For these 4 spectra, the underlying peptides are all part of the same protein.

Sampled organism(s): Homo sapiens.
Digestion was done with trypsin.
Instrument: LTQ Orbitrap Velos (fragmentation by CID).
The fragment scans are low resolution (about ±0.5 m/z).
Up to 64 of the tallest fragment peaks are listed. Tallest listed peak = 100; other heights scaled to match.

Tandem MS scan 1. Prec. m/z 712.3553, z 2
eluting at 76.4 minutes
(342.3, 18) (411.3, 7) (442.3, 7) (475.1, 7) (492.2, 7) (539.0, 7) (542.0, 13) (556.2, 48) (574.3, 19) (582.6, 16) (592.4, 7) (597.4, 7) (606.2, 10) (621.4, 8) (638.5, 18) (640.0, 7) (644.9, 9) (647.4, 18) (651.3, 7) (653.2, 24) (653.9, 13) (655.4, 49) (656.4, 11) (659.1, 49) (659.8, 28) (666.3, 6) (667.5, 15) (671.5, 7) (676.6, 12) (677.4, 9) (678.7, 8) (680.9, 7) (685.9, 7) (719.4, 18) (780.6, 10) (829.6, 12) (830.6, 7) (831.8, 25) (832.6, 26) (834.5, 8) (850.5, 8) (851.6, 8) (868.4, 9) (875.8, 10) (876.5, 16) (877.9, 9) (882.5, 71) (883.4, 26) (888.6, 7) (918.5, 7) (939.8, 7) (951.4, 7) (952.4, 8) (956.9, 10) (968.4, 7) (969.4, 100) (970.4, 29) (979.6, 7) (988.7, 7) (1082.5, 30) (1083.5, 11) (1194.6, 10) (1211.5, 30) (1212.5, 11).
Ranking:
- IVEISYYNM[Oxidation]NR[Label:13C(6)] 99%
Assignments: [(342.3, "b(3)"), (442.3, "y(3)"), (542.0, "y(8)++ or b(5)"), (556.2, "y(4)"), (606.2, "y(9)++"), (719.4, "y(5)"), (850.5, "b(7)-H2O"), (868.4, "b(7)"), (882.5, "y(6)"), (883.4, "y(6) isotope"), (951.4, "y(7)-H2O"), (952.4, "y(7)-NH3"), (969.4, "y(7)"), (970.4, "y(7) isotope"), (1082.5, "y(8)"), (1083.5, "y(8) isotope"), (1211.5, "y(9)"), (1212.5, "y(9) isotope")]

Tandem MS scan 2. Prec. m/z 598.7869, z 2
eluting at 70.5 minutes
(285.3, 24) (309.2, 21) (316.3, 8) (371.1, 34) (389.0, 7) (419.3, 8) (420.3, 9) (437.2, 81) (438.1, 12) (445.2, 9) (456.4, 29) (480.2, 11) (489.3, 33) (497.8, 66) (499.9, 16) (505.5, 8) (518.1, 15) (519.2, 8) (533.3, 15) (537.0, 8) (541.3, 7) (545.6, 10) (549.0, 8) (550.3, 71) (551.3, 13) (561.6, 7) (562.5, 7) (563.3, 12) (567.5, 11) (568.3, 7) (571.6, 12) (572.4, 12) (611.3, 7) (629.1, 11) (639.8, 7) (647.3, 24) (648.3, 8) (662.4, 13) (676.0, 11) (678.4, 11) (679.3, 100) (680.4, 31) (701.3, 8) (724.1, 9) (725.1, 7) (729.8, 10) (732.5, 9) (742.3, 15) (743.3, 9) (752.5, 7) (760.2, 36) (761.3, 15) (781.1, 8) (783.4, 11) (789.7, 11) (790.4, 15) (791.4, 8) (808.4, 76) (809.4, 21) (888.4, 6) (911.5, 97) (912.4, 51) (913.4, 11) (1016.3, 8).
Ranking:
- DSWEEIQQR[Label:13C(6)] 99%
Assignments: [(309.2, "y(2)"), (371.1, "b(3)-H2O"), (389.0, "b(3)"), (437.2, "y(3)"), (438.1, "y(3) isotope"), (497.8, "y(7)++"), (518.1, "b(4)"), (533.3, "y(4)-NH3"), (541.3, "y(8)++"), (550.3, "y(4)"), (551.3, "y(4) isotope"), (629.1, "b(5)-H2O"), (647.3, "b(5)"), (648.3, "b(5) isotope"), (662.4, "y(5)-NH3"), (679.3, "y(5)"), (680.4, "y(5) isotope"), (742.3, "b(6)-H2O"), (743.3, "b(6)-H2O isotope"), (760.2, "b(6)"), (761.3, "b(6) isotope"), (790.4, "y(6)-H2O"), (791.4, "y(6)-H2O isotope"), (808.4, "y(6)"), (809.4, "y(6) isotope"), (888.4, "b(7)"), (1016.3, "b(8)")]

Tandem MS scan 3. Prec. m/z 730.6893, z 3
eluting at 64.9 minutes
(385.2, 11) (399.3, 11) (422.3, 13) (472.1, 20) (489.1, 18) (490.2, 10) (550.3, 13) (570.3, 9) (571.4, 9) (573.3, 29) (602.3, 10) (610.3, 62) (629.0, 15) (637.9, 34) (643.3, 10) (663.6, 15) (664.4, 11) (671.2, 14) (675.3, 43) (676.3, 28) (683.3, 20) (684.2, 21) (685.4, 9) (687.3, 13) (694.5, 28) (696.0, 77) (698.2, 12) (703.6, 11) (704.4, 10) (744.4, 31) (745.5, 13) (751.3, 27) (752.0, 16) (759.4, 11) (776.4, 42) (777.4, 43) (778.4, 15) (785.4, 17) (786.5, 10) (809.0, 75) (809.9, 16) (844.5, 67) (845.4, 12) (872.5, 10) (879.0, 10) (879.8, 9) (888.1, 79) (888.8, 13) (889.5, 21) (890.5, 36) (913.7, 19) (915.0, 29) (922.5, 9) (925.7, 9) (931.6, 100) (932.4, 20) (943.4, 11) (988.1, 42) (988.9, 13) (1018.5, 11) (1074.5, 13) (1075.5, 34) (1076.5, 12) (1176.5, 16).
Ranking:
- QSLSSADNLESDAQGHQVAAR[Label:13C(6)] 99%
Assignments: [(399.3, "b(4)-NH3"), (422.3, "y(4)"), (550.3, "y(5)"), (573.3, "y(11)++"), (637.9, "y(12)++"), (671.2, "b(7)-H2O"), (687.3, "y(6)"), (694.5, "y(13)++"), (744.4, "y(7)"), (745.5, "y(7) isotope"), (751.3, "y(14)++"), (785.4, "b(8)-H2O"), (786.5, "b(8)-H2O isotope"), (809.0, "y(15)++"), (844.5, "y(16)++"), (872.5, "y(8)"), (888.1, "y(17)++"), (931.6, "y(18)++"), (943.4, "y(9)"), (988.1, "y(19)++")]

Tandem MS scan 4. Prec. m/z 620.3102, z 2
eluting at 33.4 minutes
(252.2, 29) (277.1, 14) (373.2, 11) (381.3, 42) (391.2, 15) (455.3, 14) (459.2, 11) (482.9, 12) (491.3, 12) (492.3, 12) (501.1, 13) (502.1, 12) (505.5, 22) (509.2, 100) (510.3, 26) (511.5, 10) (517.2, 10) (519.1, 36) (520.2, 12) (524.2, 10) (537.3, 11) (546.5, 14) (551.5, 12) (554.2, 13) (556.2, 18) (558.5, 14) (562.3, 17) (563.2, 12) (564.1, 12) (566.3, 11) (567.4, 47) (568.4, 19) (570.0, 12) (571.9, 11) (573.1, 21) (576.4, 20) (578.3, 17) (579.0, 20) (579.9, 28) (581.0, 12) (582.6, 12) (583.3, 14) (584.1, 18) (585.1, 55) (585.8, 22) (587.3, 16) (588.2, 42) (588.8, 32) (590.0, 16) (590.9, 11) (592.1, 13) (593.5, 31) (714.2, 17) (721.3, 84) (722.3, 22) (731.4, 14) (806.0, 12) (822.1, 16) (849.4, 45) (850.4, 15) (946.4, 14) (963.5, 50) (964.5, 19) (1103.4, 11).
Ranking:
- M[Oxidation]ENQVLQEAR[Label:13C(6)] 99%
Assignments: [(252.2, "y(2)"), (277.1, "b(2)"), (381.3, "y(3)"), (391.2, "b(3)"), (501.1, "b(4)-H2O"), (509.2, "y(4)"), (510.3, "y(4) isotope"), (519.1, "b(4)"), (520.2, "b(4) isotope"), (714.2, "b(6)-NH3"), (721.3, "y(6)"), (722.3, "y(6) isotope"), (731.4, "b(6)"), (849.4, "y(7)"), (850.4, "y(7) isotope"), (946.4, "y(8)-NH3"), (963.5, "y(8)"), (964.5, "y(8) isotope")]

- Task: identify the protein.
  Brefeldin A-inhibited guanine nucleotide-exchange protein 2 (ARFGEF2, Q9Y6D5).